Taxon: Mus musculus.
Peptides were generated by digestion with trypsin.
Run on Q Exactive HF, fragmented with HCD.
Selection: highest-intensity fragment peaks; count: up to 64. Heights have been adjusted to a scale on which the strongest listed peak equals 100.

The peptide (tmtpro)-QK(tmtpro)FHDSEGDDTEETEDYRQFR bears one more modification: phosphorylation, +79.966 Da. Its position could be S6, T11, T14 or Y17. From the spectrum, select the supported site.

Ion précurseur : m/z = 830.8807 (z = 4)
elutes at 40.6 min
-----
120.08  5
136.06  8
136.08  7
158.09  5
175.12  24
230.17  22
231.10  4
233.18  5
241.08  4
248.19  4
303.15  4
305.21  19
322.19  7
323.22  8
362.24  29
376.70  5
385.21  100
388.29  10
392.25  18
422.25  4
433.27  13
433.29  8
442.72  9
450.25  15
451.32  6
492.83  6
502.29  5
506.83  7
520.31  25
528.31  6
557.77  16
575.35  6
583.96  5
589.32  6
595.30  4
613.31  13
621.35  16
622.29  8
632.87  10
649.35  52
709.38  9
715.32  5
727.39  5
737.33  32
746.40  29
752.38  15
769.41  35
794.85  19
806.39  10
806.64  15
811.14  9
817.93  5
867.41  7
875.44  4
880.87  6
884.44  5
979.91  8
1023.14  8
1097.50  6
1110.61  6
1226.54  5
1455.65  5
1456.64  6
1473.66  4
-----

With the modification at S6, the peptide reads (tmtpro)-QK(tmtpro)FHDS(ph)EGDDTEETEDYRQFR. Placement on S6 fits y11++ at 737.33, y12++ at 794.85 and y14++ at 880.87; placement on T11 does not. When tested against y8++ at 557.77, y11++ at 737.33 and y12++ at 794.85, the placement at S6 holds and the placement at T14 does not. There is a fit between y5++ at 385.21, y11++ at 737.33 and y12++ at 794.85 and S6, and none between y5++ at 385.21, y11++ at 737.33 and y12++ at 794.85 and Y17.

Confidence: 0.99
Marked peaks:
385.21  y5++
769.41  y5
737.33  y11++
175.12  y1
794.85  y12++
305.21  tag ion
557.77  y8++
806.64  precursor-H3PO4++++ iso1
752.38  y5-NH3
450.25  y3
433.27  b1
632.87  b5++
806.39  precursor-H3PO4++++
442.72  y6++
433.29  b2++
622.29  y9++
979.91  y16-H3PO4++
322.19  y2
136.08  Imm-Y
867.41  y6-NH3
506.83  b3++
575.35  b4++
1456.64  y11-NH3
1097.50  y8-NH3
880.87  y14++
589.32  y4-NH3
158.09  y1-NH3
1226.54  y9-NH3
817.93  b9-H3PO4++
1455.65  y11-H2O
376.70  y5-NH3++
884.44  y6
120.08  Imm-F
595.30  int(YRQF)
231.10  int(TE)
422.25  b5+++
1473.66  y11
875.44  b10-H3PO4++